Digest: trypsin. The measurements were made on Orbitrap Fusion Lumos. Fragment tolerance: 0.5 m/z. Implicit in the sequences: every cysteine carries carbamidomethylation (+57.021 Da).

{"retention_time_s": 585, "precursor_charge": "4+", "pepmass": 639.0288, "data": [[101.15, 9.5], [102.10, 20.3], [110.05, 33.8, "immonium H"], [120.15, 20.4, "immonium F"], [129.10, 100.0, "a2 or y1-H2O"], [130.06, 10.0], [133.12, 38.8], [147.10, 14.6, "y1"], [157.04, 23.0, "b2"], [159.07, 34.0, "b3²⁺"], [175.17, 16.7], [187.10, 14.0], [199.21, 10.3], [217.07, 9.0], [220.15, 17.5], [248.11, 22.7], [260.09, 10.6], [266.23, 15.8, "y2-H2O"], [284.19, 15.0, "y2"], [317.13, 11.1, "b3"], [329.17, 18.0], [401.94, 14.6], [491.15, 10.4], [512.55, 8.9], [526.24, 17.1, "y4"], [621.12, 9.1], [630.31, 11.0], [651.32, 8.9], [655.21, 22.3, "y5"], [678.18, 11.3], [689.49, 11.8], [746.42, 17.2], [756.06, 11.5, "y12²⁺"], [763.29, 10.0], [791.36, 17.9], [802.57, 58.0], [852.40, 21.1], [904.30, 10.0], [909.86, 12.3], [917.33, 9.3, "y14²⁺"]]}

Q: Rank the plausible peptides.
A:
* GVCSVGCCYHLLSEEFENQHK 99%

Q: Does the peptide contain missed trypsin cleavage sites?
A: Missed cleavages: none.

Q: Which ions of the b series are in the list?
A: b2 and b3.